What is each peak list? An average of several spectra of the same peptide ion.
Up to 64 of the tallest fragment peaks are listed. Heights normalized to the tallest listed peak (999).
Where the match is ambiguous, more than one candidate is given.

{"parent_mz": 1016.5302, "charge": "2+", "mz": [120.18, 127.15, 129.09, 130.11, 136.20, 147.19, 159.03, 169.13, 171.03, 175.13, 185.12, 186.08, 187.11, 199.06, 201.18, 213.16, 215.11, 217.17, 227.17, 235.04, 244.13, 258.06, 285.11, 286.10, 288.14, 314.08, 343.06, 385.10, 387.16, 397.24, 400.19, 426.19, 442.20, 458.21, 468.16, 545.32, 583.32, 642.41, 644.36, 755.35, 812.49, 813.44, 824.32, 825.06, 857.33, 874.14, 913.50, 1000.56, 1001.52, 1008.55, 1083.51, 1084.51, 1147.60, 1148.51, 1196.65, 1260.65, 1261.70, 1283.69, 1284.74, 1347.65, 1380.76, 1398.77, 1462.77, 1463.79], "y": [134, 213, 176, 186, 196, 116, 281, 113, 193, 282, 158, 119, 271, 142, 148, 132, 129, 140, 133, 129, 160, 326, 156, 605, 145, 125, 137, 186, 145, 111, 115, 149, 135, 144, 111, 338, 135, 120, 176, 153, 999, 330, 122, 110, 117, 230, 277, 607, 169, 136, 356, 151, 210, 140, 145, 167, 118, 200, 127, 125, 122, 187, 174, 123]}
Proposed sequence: VWVGQN(deam)SLM(ox)STPAVSAVIR
ID confidence: probable, 90%
Lower-ranked matches: VWVGQ(deam)NSLM(ox)STPAVSAVIR - outside chance, 10%
The doubt is over which residue is modified.
Modifications: deamidation on N6 and oxidation on M9
Chemical formula: C89H146N24O28S
Calculated monoisotopic mass: 2031.0459 Da
Share of listed intensity explained: 54%
Cleavages seen: 16 of 18
Stretches of unproven order: V1-W2, P12-A13
Peak annotations (first sequence):
159.03	immonium W
175.13	y1
258.06	a2
286.10	b2
288.14	y2
385.10	b3
387.16	y3
442.20	b4
458.21	y4
545.32	y5
644.36	y6
755.35	b7-NH3
812.49	y8
813.44	y8 13C
824.32	y16++
874.14	y17++
913.50	y9
1000.56	y10
1001.52	y10 13C
1147.60	y11
1148.51	y11 13C
1260.65	y12
1261.70	y12 13C
1347.65	y13
1462.77	y14
1463.79	y14 13C

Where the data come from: Sample: Zea mays. The method of fragmentation was HCD. MS2 resolution: low (0.5 m/z tolerance).